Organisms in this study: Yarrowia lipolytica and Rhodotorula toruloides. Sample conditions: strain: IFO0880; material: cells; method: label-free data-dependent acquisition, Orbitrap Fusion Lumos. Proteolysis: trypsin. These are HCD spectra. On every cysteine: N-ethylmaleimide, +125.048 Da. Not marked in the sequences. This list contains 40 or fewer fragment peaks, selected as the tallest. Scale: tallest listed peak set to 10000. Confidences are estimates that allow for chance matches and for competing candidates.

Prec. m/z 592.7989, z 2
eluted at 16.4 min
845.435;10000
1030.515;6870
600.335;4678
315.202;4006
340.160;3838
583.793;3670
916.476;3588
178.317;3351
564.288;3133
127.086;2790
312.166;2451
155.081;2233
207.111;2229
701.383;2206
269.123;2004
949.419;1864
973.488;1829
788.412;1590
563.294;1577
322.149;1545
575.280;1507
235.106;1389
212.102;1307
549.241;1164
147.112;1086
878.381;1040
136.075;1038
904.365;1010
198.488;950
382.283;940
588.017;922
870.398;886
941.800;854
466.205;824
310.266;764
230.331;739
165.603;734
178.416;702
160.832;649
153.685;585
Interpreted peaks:
845.435,y9
1030.515,y12
600.335,y6
315.202,y3
340.160,b5
583.793,precursor-H2O++
916.476,y10
564.288,y13++
127.086,a2
312.166,a5
155.081,b2
701.383,y7
269.123,b4
973.488,y11
788.412,y8
322.149,b5-H2O
212.102,b3
147.112,y1
870.398,b11
466.205,b7-H2O
Best match: GPGGAGSTPSTPAK - high, 99%
Chemical formula: C49H81N15O19
Explained intensity: 72%